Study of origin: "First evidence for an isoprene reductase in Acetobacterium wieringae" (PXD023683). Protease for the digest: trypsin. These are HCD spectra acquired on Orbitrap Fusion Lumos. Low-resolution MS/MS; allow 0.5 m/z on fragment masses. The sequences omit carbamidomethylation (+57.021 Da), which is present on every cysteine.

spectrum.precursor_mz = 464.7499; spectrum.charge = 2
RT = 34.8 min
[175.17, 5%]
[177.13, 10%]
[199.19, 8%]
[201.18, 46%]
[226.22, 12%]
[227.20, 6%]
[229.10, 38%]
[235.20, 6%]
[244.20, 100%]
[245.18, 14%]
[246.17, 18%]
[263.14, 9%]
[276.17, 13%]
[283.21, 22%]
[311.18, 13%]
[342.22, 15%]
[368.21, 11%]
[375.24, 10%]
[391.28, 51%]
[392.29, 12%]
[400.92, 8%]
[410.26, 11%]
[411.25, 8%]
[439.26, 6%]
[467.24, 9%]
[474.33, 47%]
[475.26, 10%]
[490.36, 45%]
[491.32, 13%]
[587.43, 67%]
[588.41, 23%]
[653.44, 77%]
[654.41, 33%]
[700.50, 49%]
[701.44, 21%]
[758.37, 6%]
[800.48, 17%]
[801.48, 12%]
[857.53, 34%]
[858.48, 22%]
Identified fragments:
ion	m/z
y2	244.20
y3	391.28
y4	490.36
y5	653.44
y6	800.48
y6^2+	400.92
y7	857.53
b3	276.17
b4	439.26
y2-H2O	226.22
y3 iso1	392.29
y4 iso1	491.32
y5 iso1	654.41
y7 iso1	858.48
Rank 1: AGFYVFPK
ID confidence: high
Modified residues: none; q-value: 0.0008; Measured neutral mass: 927.485 Da; Order not fixed by the main ion series: P7-K8